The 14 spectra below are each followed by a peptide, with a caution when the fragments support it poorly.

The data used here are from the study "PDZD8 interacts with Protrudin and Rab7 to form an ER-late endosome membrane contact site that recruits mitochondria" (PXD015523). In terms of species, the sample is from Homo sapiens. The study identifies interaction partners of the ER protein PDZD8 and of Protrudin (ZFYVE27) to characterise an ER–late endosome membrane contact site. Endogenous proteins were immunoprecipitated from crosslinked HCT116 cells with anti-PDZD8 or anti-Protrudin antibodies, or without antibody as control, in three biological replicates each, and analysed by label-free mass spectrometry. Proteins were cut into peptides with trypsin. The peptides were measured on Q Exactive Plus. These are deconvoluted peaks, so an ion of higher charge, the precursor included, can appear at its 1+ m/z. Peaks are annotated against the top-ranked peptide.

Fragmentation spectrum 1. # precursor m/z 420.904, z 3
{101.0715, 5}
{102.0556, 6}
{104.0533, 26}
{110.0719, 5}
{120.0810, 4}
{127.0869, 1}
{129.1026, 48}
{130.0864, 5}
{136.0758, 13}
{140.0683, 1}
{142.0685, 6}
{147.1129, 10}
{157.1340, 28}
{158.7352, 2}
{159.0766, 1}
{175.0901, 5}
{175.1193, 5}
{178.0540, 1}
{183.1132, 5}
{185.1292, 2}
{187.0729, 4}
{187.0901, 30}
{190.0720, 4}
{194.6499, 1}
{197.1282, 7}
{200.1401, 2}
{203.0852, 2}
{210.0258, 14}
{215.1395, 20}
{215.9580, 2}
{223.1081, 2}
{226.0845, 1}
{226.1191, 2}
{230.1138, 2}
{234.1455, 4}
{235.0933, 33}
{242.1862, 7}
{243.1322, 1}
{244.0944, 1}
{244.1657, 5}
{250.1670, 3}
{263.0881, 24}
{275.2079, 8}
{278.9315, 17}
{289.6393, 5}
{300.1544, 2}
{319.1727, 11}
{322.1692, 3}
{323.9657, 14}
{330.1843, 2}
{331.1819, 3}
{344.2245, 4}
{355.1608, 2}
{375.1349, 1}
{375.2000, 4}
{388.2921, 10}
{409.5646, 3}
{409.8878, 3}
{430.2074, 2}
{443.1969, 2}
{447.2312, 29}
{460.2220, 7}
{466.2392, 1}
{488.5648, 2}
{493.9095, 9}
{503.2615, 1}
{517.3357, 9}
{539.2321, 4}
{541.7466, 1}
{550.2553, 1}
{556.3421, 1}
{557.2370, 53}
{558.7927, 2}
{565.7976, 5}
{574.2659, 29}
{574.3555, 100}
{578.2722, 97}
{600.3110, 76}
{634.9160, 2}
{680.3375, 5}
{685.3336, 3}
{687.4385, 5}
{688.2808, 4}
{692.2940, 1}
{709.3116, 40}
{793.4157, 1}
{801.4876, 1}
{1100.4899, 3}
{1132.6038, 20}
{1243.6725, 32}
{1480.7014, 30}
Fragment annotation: {"y1": 147.1129, "y2": 275.2079, "y3": 388.2921, "y3(2+)": 194.6499, "y4": 517.3357, "y5": 574.3555, "y6": 687.4385, "y6(2+)": 344.2245, "y7": 801.4876, "y10": 1132.6038, "b2": 200.1401, "b3": 331.1819, "b4": 460.2220, "b5": 574.2659, "y1-H2O": 129.1026, "y1-NH3": 130.0864, "y4-H2O(2+)": 250.1670, "y5-H2O": 556.3421, "b2-NH3": 183.1132, "b4-NH3": 443.1969, "b5-NH3": 557.2370, "int. IGE": 300.1544, "int. MEN": 375.1349, "immonium E": 102.0556, "immonium M": 104.0533}
Sequence: KAMENIGELKK 0.99
Stretches of unproven order: none

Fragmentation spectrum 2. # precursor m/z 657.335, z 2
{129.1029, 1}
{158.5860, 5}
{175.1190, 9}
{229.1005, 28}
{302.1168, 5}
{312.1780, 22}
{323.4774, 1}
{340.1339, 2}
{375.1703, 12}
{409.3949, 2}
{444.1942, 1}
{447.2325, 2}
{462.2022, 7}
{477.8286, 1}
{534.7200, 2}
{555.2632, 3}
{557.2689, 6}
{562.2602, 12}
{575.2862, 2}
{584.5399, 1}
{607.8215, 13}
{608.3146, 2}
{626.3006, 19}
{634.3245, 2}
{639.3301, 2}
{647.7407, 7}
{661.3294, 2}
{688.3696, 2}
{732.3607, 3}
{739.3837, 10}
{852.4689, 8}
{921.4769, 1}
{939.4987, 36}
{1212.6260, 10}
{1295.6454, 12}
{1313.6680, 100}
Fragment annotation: {"y1": 175.1190, "y8": 852.4689, "y9": 939.4987, "y11": 1212.6260, "b3": 375.1703, "b4": 462.2022, "b4-H2O": 444.1942, "prec": 1313.6680}
Sequence: TLC[Carbamidomethyl]SHVAAEGLR 0.90
Stretches of unproven order: L2-C3, H5-L11

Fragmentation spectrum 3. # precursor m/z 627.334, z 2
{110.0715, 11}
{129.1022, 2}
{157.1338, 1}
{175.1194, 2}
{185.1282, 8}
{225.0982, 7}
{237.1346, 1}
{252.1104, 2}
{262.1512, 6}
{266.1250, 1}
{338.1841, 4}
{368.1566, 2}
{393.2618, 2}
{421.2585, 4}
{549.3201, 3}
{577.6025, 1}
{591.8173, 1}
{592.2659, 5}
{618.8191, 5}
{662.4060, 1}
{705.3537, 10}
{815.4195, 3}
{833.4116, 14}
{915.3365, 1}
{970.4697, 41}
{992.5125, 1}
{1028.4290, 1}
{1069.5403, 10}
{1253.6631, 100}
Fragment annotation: {"y1": 175.1194, "y2": 262.1512, "y5": 592.2659, "y6": 705.3537, "y7": 833.4116, "y8": 970.4697, "y9": 1069.5403, "y10(2+)": 591.8173, "b2": 185.1282, "b4": 421.2585, "b5": 549.3201, "b6": 662.4060, "b9": 992.5125, "a2": 157.1338, "a4": 393.2618, "prec-NH3(2+)": 618.8191, "prec": 1253.6631, "int. VH": 237.1346, "int. HQ": 266.1250, "immonium H": 110.0715}
Sequence: ALVHQLSNESR 0.99
Stretches of unproven order: S7-E9

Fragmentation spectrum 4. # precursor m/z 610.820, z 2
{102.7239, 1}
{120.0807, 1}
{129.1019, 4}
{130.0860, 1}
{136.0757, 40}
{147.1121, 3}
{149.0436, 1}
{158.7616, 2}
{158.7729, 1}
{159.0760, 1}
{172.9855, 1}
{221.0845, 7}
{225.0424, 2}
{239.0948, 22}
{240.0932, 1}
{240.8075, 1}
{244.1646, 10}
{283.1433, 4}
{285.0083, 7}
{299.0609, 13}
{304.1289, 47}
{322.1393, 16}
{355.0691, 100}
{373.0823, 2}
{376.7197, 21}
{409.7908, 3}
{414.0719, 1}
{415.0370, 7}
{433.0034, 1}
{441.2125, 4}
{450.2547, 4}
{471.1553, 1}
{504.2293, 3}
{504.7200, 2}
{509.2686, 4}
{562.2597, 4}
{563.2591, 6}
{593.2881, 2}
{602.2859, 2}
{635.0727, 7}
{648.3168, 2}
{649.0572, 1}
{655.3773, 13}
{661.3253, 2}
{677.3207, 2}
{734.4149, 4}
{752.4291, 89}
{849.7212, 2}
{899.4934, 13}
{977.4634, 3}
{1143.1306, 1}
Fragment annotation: {"y1": 147.1121, "y2": 244.1646, "y6": 655.3773, "y7": 752.4291, "y7(2+)": 376.7197, "y8": 899.4934, "y8(2+)": 450.2547, "b2": 159.0760, "b3": 322.1393, "b9": 977.4634, "y1-H2O": 129.1019, "y1-NH3": 130.0860, "y7-H2O": 734.4149, "b3-H2O": 304.1289, "int. PPGKE": 509.2686, "immonium F": 120.0807, "immonium Y": 136.0757}
Sequence: GTYFPPGKEPK 0.99
Stretches of unproven order: G1-T2, P6-E9

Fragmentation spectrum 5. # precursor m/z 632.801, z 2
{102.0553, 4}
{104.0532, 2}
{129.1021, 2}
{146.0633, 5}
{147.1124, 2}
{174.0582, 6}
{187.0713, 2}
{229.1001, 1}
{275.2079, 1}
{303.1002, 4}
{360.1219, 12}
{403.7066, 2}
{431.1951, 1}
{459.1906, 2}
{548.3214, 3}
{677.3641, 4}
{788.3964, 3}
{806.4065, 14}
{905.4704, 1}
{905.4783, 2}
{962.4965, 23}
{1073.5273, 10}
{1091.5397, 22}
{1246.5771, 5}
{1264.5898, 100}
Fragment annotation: {"y6(2+)": 403.7066, "y7": 962.4965, "y8": 1091.5397, "b1": 174.0582, "b2": 303.1002, "y8-H2O": 1073.5273, "a1": 146.0633, "prec": 1264.5898, "immonium E": 102.0553, "immonium M": 104.0532}
Sequence: [Acetyl]-MERMNWLSR 0.85
Stretches of unproven order: M4-R9

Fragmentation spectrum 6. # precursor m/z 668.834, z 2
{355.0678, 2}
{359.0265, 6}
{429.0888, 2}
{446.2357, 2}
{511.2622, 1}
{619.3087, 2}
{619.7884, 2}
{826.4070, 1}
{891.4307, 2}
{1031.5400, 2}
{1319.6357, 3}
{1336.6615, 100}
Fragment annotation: {"y4": 446.2357, "y8": 826.4070, "b4": 511.2622, "b8": 891.4307, "prec": 1336.6615}
Sequence: RQPEPPADEAAR 0.60

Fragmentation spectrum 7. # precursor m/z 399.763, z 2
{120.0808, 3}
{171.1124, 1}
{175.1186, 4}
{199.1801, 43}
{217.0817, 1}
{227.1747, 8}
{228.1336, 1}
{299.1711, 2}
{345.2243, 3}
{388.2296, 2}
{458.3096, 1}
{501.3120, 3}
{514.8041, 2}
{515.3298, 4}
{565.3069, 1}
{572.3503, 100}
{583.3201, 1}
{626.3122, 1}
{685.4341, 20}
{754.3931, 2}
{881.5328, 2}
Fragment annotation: {"y1": 175.1186, "y3": 345.2243, "y4": 458.3096, "y5": 515.3298, "y6": 572.3503, "y7": 685.4341, "b2": 227.1747, "a2": 199.1801, "int. LG": 171.1124, "int. LGG": 228.1336, "int. GGLA": 299.1711}
Sequence: LLGGLAVR 0.98
Stretches of unproven order: A6-V7

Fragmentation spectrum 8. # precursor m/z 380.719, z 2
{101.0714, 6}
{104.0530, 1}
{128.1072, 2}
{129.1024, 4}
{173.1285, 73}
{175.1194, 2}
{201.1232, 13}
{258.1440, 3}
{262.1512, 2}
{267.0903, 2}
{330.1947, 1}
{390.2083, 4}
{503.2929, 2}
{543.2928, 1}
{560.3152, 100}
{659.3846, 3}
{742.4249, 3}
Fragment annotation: {"y1": 175.1194, "y2": 262.1512, "y3": 390.2083, "y4": 503.2929, "y5": 560.3152, "y6": 659.3846, "y6(2+)": 330.1947, "b2": 201.1232, "b3": 258.1440, "y5-NH3": 543.2928, "a2": 173.1285, "immonium Q": 101.0714}
Sequence: TVGLQSR 0.95
Stretches of unproven order: none

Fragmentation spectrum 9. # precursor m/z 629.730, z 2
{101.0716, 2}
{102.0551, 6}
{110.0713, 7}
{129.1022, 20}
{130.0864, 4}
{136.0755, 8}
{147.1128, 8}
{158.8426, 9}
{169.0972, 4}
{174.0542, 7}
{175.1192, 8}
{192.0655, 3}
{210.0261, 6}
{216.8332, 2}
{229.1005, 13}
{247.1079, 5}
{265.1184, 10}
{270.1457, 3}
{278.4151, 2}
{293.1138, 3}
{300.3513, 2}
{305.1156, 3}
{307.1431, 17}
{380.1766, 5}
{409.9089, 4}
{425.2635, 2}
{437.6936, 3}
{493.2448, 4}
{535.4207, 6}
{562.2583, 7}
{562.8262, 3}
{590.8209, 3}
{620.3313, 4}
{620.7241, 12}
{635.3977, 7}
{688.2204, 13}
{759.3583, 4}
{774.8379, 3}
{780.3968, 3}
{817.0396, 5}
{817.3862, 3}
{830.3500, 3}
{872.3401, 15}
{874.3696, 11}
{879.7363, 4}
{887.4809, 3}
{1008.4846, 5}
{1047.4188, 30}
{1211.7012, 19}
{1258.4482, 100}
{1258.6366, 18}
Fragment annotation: nothing assigned
Sequence: not identified

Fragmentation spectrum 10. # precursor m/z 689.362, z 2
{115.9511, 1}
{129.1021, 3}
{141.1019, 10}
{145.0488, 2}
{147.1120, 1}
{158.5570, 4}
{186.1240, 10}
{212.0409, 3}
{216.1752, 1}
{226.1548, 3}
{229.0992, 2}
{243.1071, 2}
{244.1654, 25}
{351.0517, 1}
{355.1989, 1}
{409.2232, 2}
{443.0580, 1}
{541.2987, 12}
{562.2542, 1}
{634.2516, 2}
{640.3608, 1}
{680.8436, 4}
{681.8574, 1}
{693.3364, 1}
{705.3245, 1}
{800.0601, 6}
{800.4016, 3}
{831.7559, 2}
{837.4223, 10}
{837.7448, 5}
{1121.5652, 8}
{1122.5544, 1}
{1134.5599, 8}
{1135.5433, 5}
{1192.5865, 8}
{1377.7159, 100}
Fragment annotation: nothing assigned
Sequence: none found

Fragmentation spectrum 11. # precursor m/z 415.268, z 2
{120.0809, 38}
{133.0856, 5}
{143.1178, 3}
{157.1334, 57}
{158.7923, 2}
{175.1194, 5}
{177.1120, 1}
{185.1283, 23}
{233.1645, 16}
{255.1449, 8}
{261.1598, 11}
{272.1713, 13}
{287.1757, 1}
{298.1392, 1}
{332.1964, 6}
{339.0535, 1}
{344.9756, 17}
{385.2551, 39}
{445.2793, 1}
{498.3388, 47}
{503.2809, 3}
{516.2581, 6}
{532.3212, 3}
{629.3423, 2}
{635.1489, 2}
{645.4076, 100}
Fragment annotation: {"y1": 175.1194, "y2": 272.1713, "y3": 385.2551, "y4": 498.3388, "y5": 645.4076, "b2": 185.1283, "b3": 332.1964, "b4": 445.2793, "y2-NH3": 255.1449, "a2": 157.1334, "int. LF-CO": 233.1645, "int. LF": 261.1598, "immonium F": 120.0809}
Sequence: ALFLIPR 0.80

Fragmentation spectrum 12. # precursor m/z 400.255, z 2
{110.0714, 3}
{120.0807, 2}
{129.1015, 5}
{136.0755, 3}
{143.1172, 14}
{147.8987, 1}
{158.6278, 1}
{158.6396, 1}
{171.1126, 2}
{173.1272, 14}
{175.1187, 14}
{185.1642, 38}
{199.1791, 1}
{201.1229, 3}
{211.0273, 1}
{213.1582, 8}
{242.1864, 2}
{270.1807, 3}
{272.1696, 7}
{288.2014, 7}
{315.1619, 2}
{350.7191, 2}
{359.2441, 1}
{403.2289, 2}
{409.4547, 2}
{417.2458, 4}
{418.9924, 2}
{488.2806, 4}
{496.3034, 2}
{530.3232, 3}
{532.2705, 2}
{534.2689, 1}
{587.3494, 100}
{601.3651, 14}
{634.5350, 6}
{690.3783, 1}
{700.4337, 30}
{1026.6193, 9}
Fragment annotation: {"y1": 175.1187, "y3": 417.2458, "y4": 530.3232, "y5": 587.3494, "y6": 700.4337, "y6(2+)": 350.7191, "b2": 213.1582, "b3": 270.1807, "a2": 185.1642, "a3": 242.1864, "int. LG-CO": 143.1172, "int. LG": 171.1126}
Sequence: VLGLLER 0.80

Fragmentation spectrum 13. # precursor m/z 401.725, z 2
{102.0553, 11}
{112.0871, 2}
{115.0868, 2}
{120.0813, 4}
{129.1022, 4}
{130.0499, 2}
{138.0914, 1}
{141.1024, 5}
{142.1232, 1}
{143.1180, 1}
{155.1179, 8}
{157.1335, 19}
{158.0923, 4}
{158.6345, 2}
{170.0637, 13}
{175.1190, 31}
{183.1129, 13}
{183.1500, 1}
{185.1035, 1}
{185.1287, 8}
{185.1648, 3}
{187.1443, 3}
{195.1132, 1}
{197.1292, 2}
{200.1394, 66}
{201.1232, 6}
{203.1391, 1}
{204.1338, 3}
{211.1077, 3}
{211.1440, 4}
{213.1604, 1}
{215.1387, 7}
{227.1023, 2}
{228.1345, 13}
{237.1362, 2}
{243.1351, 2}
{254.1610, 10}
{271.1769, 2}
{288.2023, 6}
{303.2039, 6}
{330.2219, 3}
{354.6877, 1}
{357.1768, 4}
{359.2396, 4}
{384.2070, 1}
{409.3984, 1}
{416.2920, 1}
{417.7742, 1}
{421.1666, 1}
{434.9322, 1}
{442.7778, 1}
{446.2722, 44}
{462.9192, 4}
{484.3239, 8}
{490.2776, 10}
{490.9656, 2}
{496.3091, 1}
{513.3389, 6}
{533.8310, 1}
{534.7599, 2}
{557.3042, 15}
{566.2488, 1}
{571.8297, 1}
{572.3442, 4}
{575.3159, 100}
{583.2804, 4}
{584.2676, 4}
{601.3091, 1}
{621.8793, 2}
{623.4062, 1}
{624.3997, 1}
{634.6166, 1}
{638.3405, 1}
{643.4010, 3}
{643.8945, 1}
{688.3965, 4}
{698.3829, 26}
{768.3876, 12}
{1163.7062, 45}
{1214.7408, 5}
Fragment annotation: {"y1": 175.1190, "y2": 288.2023, "y3": 359.2396, "y4": 446.2722, "y5": 575.3159, "y6": 688.3965, "b2": 228.1345, "b3": 357.1768, "y1-NH3": 158.0923, "y2-NH3": 271.1769, "y5-H2O": 557.3042, "b2-NH3": 211.1077, "a2": 200.1394, "int. AL-CO": 157.1335, "int. AL": 185.1287, "int. LE-CO": 215.1387, "int. LE": 243.1351, "immonium E": 102.0553, "immonium R-NH3": 112.0871}
Sequence: NLESALR 0.98
Stretches of unproven order: none

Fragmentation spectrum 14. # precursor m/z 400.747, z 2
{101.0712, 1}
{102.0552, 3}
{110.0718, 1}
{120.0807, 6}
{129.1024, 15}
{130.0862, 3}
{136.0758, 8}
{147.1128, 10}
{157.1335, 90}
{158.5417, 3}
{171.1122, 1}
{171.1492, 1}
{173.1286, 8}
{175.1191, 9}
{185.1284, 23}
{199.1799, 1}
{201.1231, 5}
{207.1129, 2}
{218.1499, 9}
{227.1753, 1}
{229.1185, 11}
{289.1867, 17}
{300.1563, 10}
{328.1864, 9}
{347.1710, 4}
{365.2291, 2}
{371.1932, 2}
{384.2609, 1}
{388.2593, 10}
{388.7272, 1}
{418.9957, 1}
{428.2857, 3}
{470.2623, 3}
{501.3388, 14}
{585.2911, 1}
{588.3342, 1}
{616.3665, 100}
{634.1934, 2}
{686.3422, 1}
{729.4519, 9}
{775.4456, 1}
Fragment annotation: {"y1": 147.1128, "y2": 218.1499, "y3": 289.1867, "y4": 388.2593, "y5": 501.3388, "y6": 616.3665, "y7": 729.4519, "y7(2+)": 365.2291, "b2": 185.1284, "b3": 300.1563, "y1-H2O": 129.1024, "y1-NH3": 130.0862, "y2-NH3": 201.1231, "a2": 157.1335, "int. VA": 171.1122, "int. LD": 229.1185, "int. DLV": 328.1864}
Sequence: ALDLVAAK 0.98
Stretches of unproven order: none